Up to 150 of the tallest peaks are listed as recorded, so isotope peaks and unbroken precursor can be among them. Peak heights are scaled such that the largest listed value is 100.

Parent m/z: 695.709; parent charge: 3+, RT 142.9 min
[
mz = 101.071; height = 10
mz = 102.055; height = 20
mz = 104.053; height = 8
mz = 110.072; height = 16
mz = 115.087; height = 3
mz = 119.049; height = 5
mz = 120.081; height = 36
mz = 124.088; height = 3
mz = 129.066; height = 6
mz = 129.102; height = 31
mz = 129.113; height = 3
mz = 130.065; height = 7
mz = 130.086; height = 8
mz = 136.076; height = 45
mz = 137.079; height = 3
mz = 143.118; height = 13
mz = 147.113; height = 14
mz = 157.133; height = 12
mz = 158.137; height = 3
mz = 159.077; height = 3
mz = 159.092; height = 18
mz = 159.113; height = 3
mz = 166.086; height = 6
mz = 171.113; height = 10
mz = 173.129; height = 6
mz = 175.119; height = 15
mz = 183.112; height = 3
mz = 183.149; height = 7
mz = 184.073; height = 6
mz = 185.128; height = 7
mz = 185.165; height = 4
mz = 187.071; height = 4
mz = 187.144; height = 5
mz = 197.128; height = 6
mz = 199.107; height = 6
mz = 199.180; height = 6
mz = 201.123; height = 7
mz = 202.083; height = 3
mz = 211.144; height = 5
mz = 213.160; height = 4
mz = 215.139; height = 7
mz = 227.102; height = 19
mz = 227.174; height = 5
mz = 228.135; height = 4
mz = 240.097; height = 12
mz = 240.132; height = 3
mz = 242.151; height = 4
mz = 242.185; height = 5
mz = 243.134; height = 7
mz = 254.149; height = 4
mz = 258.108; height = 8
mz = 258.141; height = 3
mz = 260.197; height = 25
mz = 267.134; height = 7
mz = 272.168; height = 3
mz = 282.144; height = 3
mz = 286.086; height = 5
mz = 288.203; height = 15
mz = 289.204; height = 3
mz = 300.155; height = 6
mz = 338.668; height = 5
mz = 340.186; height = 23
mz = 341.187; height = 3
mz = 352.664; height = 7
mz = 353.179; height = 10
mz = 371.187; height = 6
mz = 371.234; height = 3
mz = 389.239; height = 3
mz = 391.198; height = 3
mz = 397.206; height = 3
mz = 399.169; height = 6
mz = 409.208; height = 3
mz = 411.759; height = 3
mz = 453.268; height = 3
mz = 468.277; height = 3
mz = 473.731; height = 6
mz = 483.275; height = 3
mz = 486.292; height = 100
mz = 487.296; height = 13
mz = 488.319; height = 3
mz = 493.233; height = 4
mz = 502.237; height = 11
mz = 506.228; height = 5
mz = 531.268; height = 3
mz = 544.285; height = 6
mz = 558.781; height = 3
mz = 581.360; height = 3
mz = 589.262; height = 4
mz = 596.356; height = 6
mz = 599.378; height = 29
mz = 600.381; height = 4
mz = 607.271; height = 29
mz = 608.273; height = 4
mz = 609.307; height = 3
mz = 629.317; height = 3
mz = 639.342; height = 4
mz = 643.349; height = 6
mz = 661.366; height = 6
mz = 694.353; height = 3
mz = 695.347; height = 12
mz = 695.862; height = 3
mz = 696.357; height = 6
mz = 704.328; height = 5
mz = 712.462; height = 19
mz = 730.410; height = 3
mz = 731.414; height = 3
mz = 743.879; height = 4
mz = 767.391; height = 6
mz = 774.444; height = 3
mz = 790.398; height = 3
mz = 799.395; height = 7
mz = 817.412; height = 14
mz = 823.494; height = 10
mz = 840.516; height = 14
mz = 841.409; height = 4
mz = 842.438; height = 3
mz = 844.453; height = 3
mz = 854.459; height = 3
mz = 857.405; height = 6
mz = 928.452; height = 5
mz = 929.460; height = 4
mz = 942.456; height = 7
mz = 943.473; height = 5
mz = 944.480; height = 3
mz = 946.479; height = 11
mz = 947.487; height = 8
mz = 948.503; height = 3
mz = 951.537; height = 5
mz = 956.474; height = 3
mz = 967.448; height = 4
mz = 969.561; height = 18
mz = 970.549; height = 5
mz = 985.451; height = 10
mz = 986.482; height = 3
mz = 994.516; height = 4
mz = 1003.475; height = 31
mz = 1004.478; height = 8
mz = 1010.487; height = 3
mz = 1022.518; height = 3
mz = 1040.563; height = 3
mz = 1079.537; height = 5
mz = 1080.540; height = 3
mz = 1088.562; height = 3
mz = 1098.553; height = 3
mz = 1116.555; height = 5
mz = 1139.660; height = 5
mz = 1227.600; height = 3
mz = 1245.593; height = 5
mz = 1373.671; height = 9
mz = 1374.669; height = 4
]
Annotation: 147.113 = y1; 260.197 = y2; 389.239 = y3; 486.292 = y4; 599.378 = y5; 712.462 = y6; 840.516 = y7; 969.561 = y8; 1139.660 = y10; 391.198 = b3; 506.228 = b4; 607.271 = b5; 704.328 = b6; 352.664 = b6²⁺; 817.412 = b7; 409.208 = b7²⁺; 473.731 = b8²⁺; 1003.475 = b9; 502.237 = b9²⁺; 1116.555 = b10; 558.781 = b10²⁺; 1245.593 = b11; 1373.671 = b12; 743.879 = b13²⁺; 129.102 = y1-H2O; 130.086 = y1-NH3; 242.185 = y2-H2O; 371.234 = y3-H2O; 468.277 = y4-H2O; 581.360 = y5-H2O; 823.494 = y7-NH3; 411.759 = y7-H2O²⁺; 951.537 = y8-H2O; 589.262 = b5-H2O; 799.395 = b7-H2O; 928.452 = b8-H2O; 985.451 = b9-H2O; 493.233 = b9-H2O²⁺; 1098.553 = b10-H2O; 1227.600 = b11-H2O; 1088.562 = a10; 143.118 = internal GL-CO; 159.077 = internal EG-CO; 171.113 = internal GL; 183.149 = internal PL-CO; 187.071 = internal EG; 199.107 = internal TP; 199.180 = internal LL-CO; 211.144 = internal PL; 215.139 = internal LE-CO; 227.102 = internal PE; 227.174 = internal LL; 240.097 = internal EQ-H2O; 242.151 = internal QL; 243.134 = internal LE; 258.108 = internal EQ; 282.144 = internal LEG-H2O; 300.155 = internal LEG; 340.186 = internal PLE; 397.206 = internal PLEG; 453.268 = internal LLPE; 101.071 = immonium Q; 102.055 = immonium E; 120.081 = immonium F; 341.187 = internal PLE M+1; 487.296 = y4 M+1; 600.381 = y5 M+1; 608.273 = b5 M+1; 929.460 = b8-H2O M+1; 1004.478 = b9 M+1; 1374.669 = b12 M+1
Possible peptides:
1. [Formyl]-SFKDTPLEGLEQLLPELK (prob. 0.70)
2. S[Formyl]FKDTPLEGLEQLLPELK (prob. 0.15)
The peaks do not settle the modification site.
Species: Mus musculus | Precursor neutral mass: 2084.105 Da

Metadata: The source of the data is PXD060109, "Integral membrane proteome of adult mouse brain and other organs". In terms of species, the sample is from Mus musculus. Sample conditions: genotype: wild type; material: skeletal muscle; extract: integral membrane fraction (carbonate-extracted); time: adult. The protein sample was treated with trypsin for digestion.